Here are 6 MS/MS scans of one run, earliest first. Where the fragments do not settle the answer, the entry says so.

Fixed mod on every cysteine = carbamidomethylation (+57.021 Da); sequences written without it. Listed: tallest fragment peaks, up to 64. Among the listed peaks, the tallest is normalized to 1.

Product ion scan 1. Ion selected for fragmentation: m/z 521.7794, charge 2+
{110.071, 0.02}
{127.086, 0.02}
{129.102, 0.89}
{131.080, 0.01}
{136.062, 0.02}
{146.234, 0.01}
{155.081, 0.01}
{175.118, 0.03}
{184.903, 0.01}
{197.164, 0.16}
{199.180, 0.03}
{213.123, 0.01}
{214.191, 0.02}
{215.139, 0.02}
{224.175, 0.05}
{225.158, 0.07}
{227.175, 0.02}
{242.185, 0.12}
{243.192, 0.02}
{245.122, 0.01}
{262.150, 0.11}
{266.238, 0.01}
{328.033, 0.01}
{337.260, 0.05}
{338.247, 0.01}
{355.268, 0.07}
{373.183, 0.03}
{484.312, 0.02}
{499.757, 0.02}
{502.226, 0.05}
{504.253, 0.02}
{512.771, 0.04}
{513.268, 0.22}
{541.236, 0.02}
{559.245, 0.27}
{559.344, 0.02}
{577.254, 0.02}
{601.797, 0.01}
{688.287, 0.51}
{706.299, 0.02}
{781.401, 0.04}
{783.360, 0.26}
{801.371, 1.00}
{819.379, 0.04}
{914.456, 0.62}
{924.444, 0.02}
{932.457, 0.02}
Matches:
1) KLLEGEE[Dehydrated]SR | 65%
2) KLLEGE[Dehydrated]ESR | 25%
Ions assigned, taking the likeliest candidate: 175.118 (y1 +R), 262.150 (y2 +S), 373.183 (y3 +E[Dehydrated]), 502.226 (y4 +E), 559.245 (y5 +G), 688.287 (y6 +E), 801.371 (y7 +L), 914.456 (y8 +L), 242.185 (b2 +KL), 355.268 (b3 +L), 484.312 (b4 +E), 781.401 (b7 +GEE[Dehydrated]), 245.122 (y2-NH3), 541.236 (y5-H2O), 783.360 (y7-H2O), 224.175 (b2-H2O), 225.158 (b2-NH3), 337.260 (b3-H2O), 338.247 (b3-NH3), 214.191 (a2), 512.771 (precursor-H2O++), 513.268 (precursor-NH3++), 199.180 (int LL-CO), 227.175 (int LL)

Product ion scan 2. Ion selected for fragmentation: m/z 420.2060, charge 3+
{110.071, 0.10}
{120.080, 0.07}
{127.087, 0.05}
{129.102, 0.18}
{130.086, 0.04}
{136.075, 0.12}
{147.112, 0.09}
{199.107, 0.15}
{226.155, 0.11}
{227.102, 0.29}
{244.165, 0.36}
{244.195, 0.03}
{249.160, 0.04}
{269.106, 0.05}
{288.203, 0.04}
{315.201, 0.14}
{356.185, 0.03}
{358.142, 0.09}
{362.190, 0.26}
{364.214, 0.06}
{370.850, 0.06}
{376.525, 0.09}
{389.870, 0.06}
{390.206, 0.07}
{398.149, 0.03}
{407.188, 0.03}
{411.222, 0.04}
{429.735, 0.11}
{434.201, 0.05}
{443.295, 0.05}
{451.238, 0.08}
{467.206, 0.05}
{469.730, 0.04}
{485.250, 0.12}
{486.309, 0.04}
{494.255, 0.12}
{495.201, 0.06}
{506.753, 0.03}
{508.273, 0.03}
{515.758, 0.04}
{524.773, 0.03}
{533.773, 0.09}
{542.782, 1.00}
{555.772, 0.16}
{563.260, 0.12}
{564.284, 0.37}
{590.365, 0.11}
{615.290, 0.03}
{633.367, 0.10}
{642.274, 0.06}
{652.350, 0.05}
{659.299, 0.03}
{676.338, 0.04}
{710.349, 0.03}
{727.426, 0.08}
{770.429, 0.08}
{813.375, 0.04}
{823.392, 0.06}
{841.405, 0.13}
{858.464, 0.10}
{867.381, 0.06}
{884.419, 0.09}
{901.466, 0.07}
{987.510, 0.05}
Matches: not identified

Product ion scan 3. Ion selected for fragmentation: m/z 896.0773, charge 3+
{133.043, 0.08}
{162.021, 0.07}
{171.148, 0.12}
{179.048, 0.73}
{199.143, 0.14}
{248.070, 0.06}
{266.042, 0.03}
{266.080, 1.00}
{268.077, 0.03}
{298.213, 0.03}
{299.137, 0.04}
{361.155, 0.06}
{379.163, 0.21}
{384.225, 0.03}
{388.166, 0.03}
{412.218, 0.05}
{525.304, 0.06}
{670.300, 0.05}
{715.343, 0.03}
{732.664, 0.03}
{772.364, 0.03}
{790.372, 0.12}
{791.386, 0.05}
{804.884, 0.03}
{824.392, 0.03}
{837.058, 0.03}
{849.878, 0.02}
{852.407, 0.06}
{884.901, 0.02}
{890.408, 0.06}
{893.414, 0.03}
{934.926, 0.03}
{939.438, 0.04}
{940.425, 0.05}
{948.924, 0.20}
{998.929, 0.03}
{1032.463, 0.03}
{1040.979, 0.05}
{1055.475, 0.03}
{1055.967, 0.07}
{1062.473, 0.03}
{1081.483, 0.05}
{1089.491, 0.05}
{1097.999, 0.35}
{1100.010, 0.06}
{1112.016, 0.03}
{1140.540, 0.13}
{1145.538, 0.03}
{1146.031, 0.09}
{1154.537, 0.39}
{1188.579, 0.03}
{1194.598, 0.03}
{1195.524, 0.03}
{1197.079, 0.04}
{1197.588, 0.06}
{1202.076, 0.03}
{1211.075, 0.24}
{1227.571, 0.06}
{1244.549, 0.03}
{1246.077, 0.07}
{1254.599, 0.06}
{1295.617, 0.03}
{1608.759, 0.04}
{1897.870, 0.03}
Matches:
1) VVVCQEHSCKPGQVCQPSGGILSC | 99%
Ions assigned: 179.048 (y1 +C), 266.080 (y2 +S), 379.163 (y3 +L), 790.372 (y8), 1244.549 (y22++), 199.143 (b2 +VV), 298.213 (b3 +V), 715.343 (b6 +CQE), 852.407 (b7 +H), 939.438 (b8 +S), 1227.571 (b10 +CK), 1608.759 (b14), 804.884 (b14++), 884.901 (b15++ +C), 948.924 (b16++ +Q), 1040.979 (b18++ +PS), 1097.999 (b20++ +GG), 1154.537 (b21++ +I), 1211.075 (b22++ +L), 1254.599 (b23++ +S), 248.070 (y2-H2O), 361.155 (y3-H2O), 772.364 (y8-H2O), 940.425 (b16-NH3++), 1032.463 (b18-NH3++), 1089.491 (b20-NH3++), 1145.538 (b21-H2O++), 1146.031 (b21-NH3++), 1202.076 (b22-H2O++), 1246.077 (b23-NH3++), 171.148 (a2), 890.408 (precursor-NH3+++), 299.137 (int PSGG), 388.166 (int VCQ), 412.218 (int PSGGI), 525.304 (int PSGGIL), 670.300 (int PGQVCQ), 133.043 (imm. C(cam))

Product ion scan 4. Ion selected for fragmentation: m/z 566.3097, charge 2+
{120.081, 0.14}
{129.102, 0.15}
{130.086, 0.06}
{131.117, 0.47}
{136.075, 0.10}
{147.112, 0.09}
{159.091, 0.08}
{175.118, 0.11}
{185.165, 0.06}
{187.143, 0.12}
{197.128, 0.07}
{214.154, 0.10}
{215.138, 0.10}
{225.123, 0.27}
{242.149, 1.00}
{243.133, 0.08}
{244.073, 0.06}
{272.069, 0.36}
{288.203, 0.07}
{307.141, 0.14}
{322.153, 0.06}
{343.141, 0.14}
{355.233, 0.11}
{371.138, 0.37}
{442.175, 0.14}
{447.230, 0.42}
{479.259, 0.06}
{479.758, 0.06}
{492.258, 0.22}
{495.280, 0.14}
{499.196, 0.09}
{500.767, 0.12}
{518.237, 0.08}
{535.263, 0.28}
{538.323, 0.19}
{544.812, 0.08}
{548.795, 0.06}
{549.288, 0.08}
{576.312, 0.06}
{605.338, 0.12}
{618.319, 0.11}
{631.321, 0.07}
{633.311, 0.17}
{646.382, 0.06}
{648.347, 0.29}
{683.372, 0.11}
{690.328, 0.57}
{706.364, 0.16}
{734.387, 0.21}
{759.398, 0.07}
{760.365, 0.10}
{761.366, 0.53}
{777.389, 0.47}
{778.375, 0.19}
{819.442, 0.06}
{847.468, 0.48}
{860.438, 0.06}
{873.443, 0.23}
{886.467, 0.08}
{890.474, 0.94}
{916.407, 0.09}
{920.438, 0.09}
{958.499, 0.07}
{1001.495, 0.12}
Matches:
1) LQIELGK[Carbamyl]CK | 90%
Ions assigned: 147.112 (y1 +K), 307.141 (y2 +C), 535.263 (y4 +GK[Carbamyl]), 648.347 (y5 +L), 777.389 (y6 +E), 890.474 (y7 +I), 242.149 (b2 +LQ), 355.233 (b3 +I), 129.102 (y1-H2O), 130.086 (y1-NH3), 518.237 (y4-NH3), 631.321 (y5-NH3), 760.365 (y6-NH3), 873.443 (y7-NH3), 500.767 (y8-H2O++), 225.123 (b2-NH3), 214.154 (a2)

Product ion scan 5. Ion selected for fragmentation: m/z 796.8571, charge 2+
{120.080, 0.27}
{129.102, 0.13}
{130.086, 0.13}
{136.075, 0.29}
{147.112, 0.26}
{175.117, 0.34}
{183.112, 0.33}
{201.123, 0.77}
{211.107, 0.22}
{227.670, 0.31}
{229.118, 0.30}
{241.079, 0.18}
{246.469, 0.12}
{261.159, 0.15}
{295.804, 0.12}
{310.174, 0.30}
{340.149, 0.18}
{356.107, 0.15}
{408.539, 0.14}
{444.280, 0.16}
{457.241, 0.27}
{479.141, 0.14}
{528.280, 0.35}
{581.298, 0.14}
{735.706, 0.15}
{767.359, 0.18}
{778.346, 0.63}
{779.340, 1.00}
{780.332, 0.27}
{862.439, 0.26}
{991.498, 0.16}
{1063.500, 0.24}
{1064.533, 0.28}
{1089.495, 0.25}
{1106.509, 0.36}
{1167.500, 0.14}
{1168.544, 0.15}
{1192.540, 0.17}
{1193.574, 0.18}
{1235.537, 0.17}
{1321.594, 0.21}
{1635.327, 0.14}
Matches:
1) EVEEDEYK[Carbamyl]AFYK | 90%
Ions assigned: 147.112 (y1 +K), 310.174 (y2 +Y), 457.241 (y3 +F), 528.280 (y4 +A), 862.439 (y6 +YK[Carbamyl]), 1106.509 (y8 +DE), 1235.537 (y9 +E), 229.118 (b2 +EV), 129.102 (y1-H2O), 130.086 (y1-NH3), 1089.495 (y8-NH3), 211.107 (b2-H2O), 340.149 (b3-H2O), 201.123 (a2), 120.080 (imm. F), 136.075 (imm. Y)

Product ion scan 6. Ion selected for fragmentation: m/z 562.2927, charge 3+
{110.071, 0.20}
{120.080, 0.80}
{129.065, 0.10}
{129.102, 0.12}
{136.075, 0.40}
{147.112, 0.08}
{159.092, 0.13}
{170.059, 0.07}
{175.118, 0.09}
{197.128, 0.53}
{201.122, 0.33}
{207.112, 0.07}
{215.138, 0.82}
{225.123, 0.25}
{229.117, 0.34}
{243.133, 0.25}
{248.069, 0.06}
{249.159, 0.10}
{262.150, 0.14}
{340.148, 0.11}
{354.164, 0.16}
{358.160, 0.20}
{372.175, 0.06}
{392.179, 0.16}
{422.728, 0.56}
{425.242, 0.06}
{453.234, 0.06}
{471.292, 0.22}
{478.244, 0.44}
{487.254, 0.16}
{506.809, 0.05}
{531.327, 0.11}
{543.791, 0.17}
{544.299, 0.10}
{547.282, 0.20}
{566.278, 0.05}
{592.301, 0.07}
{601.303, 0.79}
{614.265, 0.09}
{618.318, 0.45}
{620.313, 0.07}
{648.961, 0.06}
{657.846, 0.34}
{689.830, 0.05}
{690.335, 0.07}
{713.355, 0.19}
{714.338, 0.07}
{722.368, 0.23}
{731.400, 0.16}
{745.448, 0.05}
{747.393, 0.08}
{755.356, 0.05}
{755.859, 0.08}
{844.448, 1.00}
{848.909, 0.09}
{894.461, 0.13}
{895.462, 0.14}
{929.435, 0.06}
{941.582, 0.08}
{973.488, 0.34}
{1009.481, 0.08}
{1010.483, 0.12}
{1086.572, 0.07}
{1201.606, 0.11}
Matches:
1) QIELDLN[Ammonia-loss]RTFPNNK | 15%
2) QIELDLNRTFPN[Ammonia-loss]NK | 10%
3) QIELDLNRTFPNN[Ammonia-loss]K | 10%
Ions assigned, taking the likeliest candidate: 147.112 (y1 +K), 973.488 (y8), 487.254 (y8++), 1086.572 (y9 +L), 543.791 (y9++), 1201.606 (y10 +D), 601.303 (y10++), 657.846 (y11++ +L), 722.368 (y12++ +E), 129.102 (y1-H2O), 478.244 (y8-H2O++), 592.301 (y10-H2O++), 713.355 (y12-H2O++), 225.123 (b2-NH3), 354.164 (b3-NH3), 358.160 (int ELD), 120.080 (imm. F)

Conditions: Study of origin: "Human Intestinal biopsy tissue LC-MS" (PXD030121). The sample originates from Homo sapiens. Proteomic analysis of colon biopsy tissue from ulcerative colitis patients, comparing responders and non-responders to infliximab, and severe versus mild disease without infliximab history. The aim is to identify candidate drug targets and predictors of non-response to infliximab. Biopsy ground in liquid nitrogen, TCA/acetone precipitation, urea solubilisation, reduction/alkylation, trypsin digestion; EASY-nLC 1200 nanoflow LC, Orbitrap Exploris 480, label-free. The sample: material: colon biopsy tissue; clinical group: severe ulcerative colitis; treatment: none (no infliximab history). Enzymatic digestion was performed using trypsin. Setup: Orbitrap Exploris 480, HCD.